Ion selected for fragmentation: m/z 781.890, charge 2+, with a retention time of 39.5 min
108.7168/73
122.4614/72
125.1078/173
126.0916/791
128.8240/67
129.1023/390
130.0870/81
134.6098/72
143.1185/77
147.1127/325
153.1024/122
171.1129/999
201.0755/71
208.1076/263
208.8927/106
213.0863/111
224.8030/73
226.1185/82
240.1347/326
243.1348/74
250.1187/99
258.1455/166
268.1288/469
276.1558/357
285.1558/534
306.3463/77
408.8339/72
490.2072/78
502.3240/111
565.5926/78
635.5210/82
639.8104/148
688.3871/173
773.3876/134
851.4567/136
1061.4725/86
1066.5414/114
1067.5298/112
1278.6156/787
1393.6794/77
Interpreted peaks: 147.11 y1 +K, 276.16 y2 +E, 502.32 y4 +LI, 688.39 y6 +GE, 851.46 y7 +Y, 1066.54 y9 +SQ, 1278.62 y11 +PD, 639.81 y11^2+, 171.11 b1 +(ac)-K, 285.16 b2 +N, 129.10 y1-H2O, 130.09 y1-NH3, 258.15 y2-H2O, 268.13 b2-NH3, 143.12 a1, 213.09 internal-PD, 243.13 internal-EL
Peptide: (ac)-KNPDSQYGELIEK
How sure: 85%
Not ruled out: none of these [15%]
Modified residues: acetylation on the N-terminus | Molecular formula: C68H107N17O25 | Monoisotopic mass: 1561.7624 Da | Share of listed intensity explained: 61% | Backbone bonds with an ion: 8 of 12 | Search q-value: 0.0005 | Taxon: Homo sapiens

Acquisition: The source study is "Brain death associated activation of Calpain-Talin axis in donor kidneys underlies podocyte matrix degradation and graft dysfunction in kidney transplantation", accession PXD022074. Origin (species): Homo sapiens. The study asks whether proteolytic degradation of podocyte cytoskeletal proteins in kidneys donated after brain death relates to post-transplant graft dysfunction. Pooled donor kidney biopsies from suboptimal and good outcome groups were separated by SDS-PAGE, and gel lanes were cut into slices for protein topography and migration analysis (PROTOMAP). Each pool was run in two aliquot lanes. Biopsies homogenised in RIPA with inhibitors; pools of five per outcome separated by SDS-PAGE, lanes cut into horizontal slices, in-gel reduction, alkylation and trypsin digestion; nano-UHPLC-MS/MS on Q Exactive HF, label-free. enzyme=trypsin. Instrument of acquisition: Q Exactive HF.